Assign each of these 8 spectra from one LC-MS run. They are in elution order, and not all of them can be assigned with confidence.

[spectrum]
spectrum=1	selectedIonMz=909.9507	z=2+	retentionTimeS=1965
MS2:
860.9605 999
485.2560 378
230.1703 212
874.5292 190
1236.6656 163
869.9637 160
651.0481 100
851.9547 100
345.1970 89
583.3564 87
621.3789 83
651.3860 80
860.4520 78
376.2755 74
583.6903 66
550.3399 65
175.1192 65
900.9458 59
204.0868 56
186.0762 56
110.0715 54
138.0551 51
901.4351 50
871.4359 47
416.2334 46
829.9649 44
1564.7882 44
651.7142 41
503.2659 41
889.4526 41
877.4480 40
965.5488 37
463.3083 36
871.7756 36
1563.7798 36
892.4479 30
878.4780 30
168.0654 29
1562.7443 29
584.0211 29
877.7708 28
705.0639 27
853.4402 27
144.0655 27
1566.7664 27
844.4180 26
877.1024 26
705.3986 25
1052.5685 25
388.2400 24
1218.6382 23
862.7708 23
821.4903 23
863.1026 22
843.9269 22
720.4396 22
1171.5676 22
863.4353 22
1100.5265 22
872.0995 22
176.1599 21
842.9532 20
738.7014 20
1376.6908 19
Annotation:
m/z 376.2755: y1
m/z 463.3083: y2
m/z 550.3399: y3
m/z 621.3789: y4
m/z 720.4396: y5
m/z 965.5488: y8
m/z 1052.5685: y9
m/z 1236.6656: y11
m/z 345.1970: b1
m/z 416.2334: b2
m/z 1218.6382: y11-H2O
m/z 485.2560: b3-H3PO4
m/z 1171.5676: b11-H3PO4
m/z 388.2400: a2
m/z 860.9605: precursor-H3PO4(2+)
m/z 900.9458: precursor-H2O(2+)
m/z 901.4351: precursor-NH3(2+)
m/z 230.1703: intact tag
Leading candidate: [+229.1629]-DAS[+79.9663]PSSSSAVASSK[+229.1629] - 95%
Mods: a TMT 6/10/11-plex tag on the N-terminus, phosphorylation on S3 and a TMT 6/10/11-plex tag on K14 | Explained intensity: 53% | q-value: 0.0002 | Taxon: Mus musculus | Neutral mass: 1817.887 Da

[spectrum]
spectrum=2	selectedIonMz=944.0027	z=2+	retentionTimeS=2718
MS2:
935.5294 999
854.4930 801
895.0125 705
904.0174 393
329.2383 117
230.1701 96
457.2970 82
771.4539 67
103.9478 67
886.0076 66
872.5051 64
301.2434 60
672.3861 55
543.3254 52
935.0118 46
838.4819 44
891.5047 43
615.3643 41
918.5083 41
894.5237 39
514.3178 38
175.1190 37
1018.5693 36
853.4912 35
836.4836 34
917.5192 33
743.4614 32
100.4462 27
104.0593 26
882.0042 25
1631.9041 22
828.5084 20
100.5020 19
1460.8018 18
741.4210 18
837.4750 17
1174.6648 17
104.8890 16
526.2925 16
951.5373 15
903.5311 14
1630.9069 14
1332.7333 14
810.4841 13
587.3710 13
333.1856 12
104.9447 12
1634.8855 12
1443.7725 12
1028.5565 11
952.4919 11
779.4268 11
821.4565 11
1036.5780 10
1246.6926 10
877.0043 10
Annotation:
m/z 175.1190: y1
m/z 333.1856: y3
m/z 543.3254: y5
m/z 741.4210: y7
m/z 838.4819: y8
m/z 935.5294: y9
m/z 329.2383: b1
m/z 457.2970: b2
m/z 514.3178: b3
m/z 615.3643: b4
m/z 672.3861: b5
m/z 771.4539: b6
m/z 526.2925: y5-NH3
m/z 821.4565: y8-NH3
m/z 917.5192: y9-H2O
m/z 918.5083: y9-NH3
m/z 1018.5693: y10-H3PO4
m/z 1174.6648: y12-H3PO4
m/z 1332.7333: y14-H3PO4
m/z 854.4930: b7-H3PO4
m/z 951.5373: b8-H3PO4
m/z 1246.6926: b11-H3PO4
m/z 301.2434: a1
m/z 587.3710: a4
m/z 743.4614: a6
m/z 895.0125: precursor-H3PO4(2+)
m/z 230.1701: intact tag
Leading candidate: [+229.1629]-VQGTGVT[+79.9663]PPPTPLGTR - 99%
Mods: a TMT 6/10/11-plex tag on the N-terminus and phosphorylation on T7 | Explained intensity: 76% | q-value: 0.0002 | Taxon: Mus musculus | Neutral mass: 1885.991 Da

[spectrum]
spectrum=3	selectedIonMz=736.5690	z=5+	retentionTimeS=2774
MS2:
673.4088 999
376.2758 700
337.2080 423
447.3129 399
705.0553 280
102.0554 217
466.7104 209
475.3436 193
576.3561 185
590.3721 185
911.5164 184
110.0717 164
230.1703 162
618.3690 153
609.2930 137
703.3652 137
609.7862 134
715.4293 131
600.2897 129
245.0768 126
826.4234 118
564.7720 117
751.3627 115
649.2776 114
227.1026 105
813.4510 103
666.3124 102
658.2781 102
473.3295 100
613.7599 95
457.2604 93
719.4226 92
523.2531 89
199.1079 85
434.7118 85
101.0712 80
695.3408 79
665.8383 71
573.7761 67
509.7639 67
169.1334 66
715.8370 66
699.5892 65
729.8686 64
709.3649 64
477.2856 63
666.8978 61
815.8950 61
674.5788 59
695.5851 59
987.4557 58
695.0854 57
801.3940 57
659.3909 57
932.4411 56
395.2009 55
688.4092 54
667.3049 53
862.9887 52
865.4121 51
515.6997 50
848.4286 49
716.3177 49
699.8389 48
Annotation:
m/z 376.2758: y1
m/z 447.3129: y2
m/z 576.3561: y3
m/z 673.4088: y4
m/z 337.2080: y4(2+)
m/z 813.4510: y12(2+)
m/z 862.9887: y13(2+)
m/z 911.5164: y14(2+)
m/z 515.6997: b6(2+)
m/z 658.2781: b9(2+)
m/z 466.7104: b6-H3PO4(2+)
m/z 523.2531: b7-H3PO4(2+)
m/z 573.7761: b8-H3PO4(2+)
m/z 613.7599: b8-H2O(2+)
m/z 609.2930: b9-H3PO4(2+)
m/z 649.2776: b9-H2O(2+)
m/z 665.8383: b10-H3PO4(2+)
m/z 729.8686: b11-H3PO4(2+)
m/z 815.8950: b13-H3PO4(2+)
m/z 199.1079: internal EP-CO
m/z 227.1026: internal EP
m/z 245.0768: internal DE
m/z 101.0712: Q immonium
m/z 102.0554: E immonium
m/z 110.0717: H immonium
m/z 230.1703: intact tag
Leading candidate: [+229.1629]-SFS[+79.9663]M[+15.9949]HDLTAIQGDEPVGHRPYQTLPEAK[+229.1629] - 50%; or [+229.1629]-S[+79.9663]FSM[+15.9949]HDLTAIQGDEPVGHRPYQTLPEAK[+229.1629] - 45%
The fragments leave the site open.
Taxon: Mus musculus | Neutral mass: 3677.809 Da

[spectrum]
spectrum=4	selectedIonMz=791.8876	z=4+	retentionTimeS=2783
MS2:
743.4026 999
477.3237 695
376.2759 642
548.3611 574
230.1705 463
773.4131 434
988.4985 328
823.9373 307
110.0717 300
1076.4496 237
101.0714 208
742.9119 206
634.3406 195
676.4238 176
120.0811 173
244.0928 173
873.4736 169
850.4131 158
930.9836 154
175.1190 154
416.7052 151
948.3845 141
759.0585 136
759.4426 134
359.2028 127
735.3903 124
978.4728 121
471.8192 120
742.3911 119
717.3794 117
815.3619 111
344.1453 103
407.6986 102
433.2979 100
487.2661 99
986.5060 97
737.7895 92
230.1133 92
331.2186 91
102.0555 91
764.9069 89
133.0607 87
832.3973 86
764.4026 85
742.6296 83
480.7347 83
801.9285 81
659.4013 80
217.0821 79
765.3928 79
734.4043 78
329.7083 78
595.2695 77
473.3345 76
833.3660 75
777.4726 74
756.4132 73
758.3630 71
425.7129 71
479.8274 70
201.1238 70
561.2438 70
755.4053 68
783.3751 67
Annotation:
m/z 376.2759: y1
m/z 477.3237: y2
m/z 548.3611: y3
m/z 676.4238: y4
m/z 777.4726: y5
m/z 773.4131: y12(2+)
m/z 823.9373: y13(2+)
m/z 873.4736: y14(2+)
m/z 930.9836: y15(2+)
m/z 988.4985: y16(2+)
m/z 331.2186: b1
m/z 833.3660: b5
m/z 948.3845: b6
m/z 1076.4496: b7
m/z 329.7083: y4-H2O(2+)
m/z 764.4026: y12-H2O(2+)
m/z 764.9069: y12-NH3(2+)
m/z 634.3406: b4-H3PO4
m/z 735.3903: b5-H3PO4
m/z 815.3619: b5-H2O
m/z 850.4131: b6-H3PO4
m/z 978.4728: b7-H3PO4
m/z 201.1238: internal VT
m/z 217.0821: internal TD
m/z 230.1133: internal TQ
m/z 244.0928: internal DQ
m/z 344.1453: internal LDD
m/z 101.0714: Q immonium
m/z 102.0555: E immonium
m/z 120.0811: F immonium
m/z 230.1705: intact tag
Leading candidate: [+229.1629]-TS[+79.9663]SFTDQLDDVTPNRENASTQATK[+229.1629] - 55%; or [+229.1629]-TSS[+79.9663]FTDQLDDVTPNRENASTQATK[+229.1629] - 45%
The fragments leave the site open.
Taxon: Mus musculus | Neutral mass: 3163.521 Da

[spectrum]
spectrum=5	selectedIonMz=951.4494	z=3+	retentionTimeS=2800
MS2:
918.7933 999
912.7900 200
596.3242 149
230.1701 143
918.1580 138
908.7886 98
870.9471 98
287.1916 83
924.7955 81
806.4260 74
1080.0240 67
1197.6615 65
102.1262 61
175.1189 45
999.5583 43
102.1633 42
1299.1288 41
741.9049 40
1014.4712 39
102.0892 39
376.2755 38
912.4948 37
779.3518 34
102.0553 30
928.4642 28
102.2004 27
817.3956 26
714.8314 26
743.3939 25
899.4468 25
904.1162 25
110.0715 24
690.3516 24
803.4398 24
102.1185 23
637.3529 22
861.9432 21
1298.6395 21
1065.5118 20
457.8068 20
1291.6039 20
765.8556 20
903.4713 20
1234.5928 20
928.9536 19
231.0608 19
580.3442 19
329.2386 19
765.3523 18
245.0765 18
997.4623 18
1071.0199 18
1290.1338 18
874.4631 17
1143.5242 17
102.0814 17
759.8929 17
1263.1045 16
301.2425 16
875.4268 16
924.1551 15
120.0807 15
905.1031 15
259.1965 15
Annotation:
m/z 175.1189: y1
m/z 690.3516: y8
m/z 803.4398: y9
m/z 999.5583: y11
m/z 1197.6615: y13
m/z 741.9049: y15(2+)
m/z 806.4260: y16(2+)
m/z 870.9471: y17(2+)
m/z 928.4642: y18(2+)
m/z 287.1916: b1
m/z 596.3242: b4
m/z 743.3939: b5
m/z 861.9432: y17-H2O(2+)
m/z 1080.0240: y21-H3PO4(2+)
m/z 1234.5928: y24-H3PO4(2+)
m/z 899.4468: b7-H3PO4
m/z 1014.4712: b8-H3PO4
m/z 1143.5242: b9-H3PO4
m/z 714.8314: b11-H3PO4(2+)
m/z 779.3518: b12-H3PO4(2+)
m/z 259.1965: a1
m/z 918.7933: precursor-H3PO4(3+)
m/z 245.0765: internal DE
m/z 102.0553: E immonium
m/z 120.0807: F immonium
m/z 230.1701: intact tag
Leading candidate: [+229.1629]-GPPDFSS[+79.9663]DEEREPTPVLGSGASVGR - 50%; or [+229.1629]-GPPDFS[+79.9663]SDEEREPTPVLGSGASVGR - 50%
The fragments leave the site open.
Taxon: Mus musculus | Neutral mass: 2851.326 Da

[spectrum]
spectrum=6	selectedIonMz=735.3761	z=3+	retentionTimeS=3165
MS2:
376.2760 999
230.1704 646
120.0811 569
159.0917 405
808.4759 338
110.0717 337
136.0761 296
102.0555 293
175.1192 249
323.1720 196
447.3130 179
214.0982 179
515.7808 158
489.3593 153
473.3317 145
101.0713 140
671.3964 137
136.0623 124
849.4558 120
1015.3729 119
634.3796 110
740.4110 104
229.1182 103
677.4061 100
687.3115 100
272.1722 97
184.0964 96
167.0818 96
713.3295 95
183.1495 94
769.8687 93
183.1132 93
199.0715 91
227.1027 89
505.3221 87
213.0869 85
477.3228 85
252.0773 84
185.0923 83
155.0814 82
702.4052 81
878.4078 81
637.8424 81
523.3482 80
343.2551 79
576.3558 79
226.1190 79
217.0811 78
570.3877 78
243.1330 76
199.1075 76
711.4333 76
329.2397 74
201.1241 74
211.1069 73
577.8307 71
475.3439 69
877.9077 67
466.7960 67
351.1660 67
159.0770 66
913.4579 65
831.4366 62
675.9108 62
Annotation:
m/z 376.2760: y1
m/z 523.3482: y2
m/z 711.4333: y4
m/z 808.4759: y5
m/z 343.2551: b1
m/z 671.3964: b5-H3PO4
m/z 101.0713: Q immonium
m/z 102.0555: E immonium
m/z 120.0811: F immonium
m/z 159.0917: W immonium
m/z 230.1704: intact tag
Leading candidate: [+229.1629]-LATSS[+79.9663]PEQSWPSTFK[+229.1629] - 60%; or [+229.1629]-LATS[+79.9663]SPEQSWPSTFK[+229.1629] - 20%; or [+229.1629]-LAT[+79.9663]SSPEQSWPSTFK[+229.1629] - 5%
The fragments leave the site open.
Taxon: Mus musculus | Neutral mass: 2203.106 Da

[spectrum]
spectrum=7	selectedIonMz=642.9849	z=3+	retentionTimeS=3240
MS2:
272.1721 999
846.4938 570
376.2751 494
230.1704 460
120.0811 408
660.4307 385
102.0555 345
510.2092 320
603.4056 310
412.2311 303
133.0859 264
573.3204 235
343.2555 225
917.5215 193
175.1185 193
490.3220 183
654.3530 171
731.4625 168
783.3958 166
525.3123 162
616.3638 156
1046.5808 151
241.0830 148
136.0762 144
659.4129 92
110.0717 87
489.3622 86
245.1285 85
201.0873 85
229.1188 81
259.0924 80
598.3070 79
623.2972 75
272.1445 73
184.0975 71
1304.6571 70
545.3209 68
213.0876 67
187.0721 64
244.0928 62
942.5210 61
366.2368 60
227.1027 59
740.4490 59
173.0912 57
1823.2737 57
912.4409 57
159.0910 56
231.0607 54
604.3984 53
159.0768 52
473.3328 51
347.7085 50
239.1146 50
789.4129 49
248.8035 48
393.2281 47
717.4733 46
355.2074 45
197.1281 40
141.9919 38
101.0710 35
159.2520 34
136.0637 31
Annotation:
m/z 175.1185: y1
m/z 272.1721: y2
m/z 510.2092: y4
m/z 623.2972: y5
m/z 343.2555: b1
m/z 490.3220: b2
m/z 603.4056: b3
m/z 660.4307: b4
m/z 731.4625: b5
m/z 846.4938: b6
m/z 917.5215: b7
m/z 1046.5808: b8
m/z 1304.6571: b10
m/z 355.2074: y3-H3PO4
m/z 412.2311: y4-H3PO4
m/z 525.3123: y5-H3PO4
m/z 654.3530: y6-H3PO4
m/z 783.3958: y7-H3PO4
m/z 912.4409: y8-H3PO4
m/z 159.0768: internal AD-CO
m/z 173.0912: internal AE-CO
m/z 187.0721: internal AD
m/z 201.0873: internal AE
m/z 241.0830: internal EE-H2O
m/z 244.0928: internal GAD
m/z 259.0924: internal EE
m/z 102.0555: E immonium
m/z 120.0811: F immonium
m/z 230.1704: intact tag
Leading candidate: [+229.1629]-IFLGADAEEEIGT[+79.9663]PR - 99%
Mods: a TMT 6/10/11-plex tag on the N-terminus and phosphorylation on T13 | Explained intensity: 68% | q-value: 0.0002 | Taxon: Mus musculus | Neutral mass: 1925.933 Da

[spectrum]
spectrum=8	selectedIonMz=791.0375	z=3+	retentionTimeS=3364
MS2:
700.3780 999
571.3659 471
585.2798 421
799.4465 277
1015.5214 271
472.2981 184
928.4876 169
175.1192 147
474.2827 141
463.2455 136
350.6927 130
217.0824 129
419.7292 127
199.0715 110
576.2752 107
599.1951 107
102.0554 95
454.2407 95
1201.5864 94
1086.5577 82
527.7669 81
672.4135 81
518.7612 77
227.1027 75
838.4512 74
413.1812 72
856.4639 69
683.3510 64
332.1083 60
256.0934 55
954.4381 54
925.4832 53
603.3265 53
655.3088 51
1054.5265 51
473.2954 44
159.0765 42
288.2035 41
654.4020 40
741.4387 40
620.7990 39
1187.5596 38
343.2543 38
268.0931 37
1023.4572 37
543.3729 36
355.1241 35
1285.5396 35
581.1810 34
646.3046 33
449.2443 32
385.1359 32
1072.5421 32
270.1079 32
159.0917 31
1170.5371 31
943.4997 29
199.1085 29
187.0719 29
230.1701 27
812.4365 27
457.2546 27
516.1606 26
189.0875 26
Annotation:
m/z 175.1192: y1
m/z 288.2035: y2
m/z 474.2827: y3
m/z 603.3265: y4
m/z 700.3780: y5
m/z 350.6927: y5(2+)
m/z 799.4465: y6
m/z 928.4876: y7
m/z 1015.5214: y8
m/z 1086.5577: y9
m/z 1201.5864: y10
m/z 343.2543: b1
m/z 472.2981: b2
m/z 571.3659: b3
m/z 672.4135: b4
m/z 954.4381: b6
m/z 1285.5396: b9
m/z 457.2546: y3-NH3
m/z 683.3510: y5-NH3
m/z 654.4020: b4-H2O
m/z 741.4387: b5-H3PO4
m/z 856.4639: b6-H3PO4
m/z 943.4997: b7-H3PO4
m/z 1023.4572: b7-H2O
m/z 1072.5421: b8-H3PO4
m/z 1187.5596: b9-H3PO4
m/z 543.3729: a3
m/z 159.0765: internal AS
m/z 187.0719: internal DA
m/z 189.0875: internal SE-CO
m/z 199.0715: internal SE-H2O
m/z 199.1085: internal PE-CO
m/z 217.0824: internal SE
m/z 227.1027: internal PE
m/z 332.1083: internal DSE
m/z 413.1812: internal PEW
m/z 102.0554: E immonium
m/z 159.0917: W immonium
m/z 230.1701: intact tag
Leading candidate: [+229.1629]-LEVTS[+79.9663]DSEDASEVPEWLR - 95%
Mods: a TMT 6/10/11-plex tag on the N-terminus and phosphorylation on S5 | Explained intensity: 71% | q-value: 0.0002 | Taxon: Mus musculus | Neutral mass: 2370.091 Da

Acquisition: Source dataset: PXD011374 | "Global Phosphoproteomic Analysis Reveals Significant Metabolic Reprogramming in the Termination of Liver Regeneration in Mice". The sample material stems from Mus musculus. Sample details: material: liver; extract: phosphopeptides (IMAC enrichment). Enzyme used for proteolysis: trypsin. Instrument and fragmentation method: Q Exactive Plus, HCD.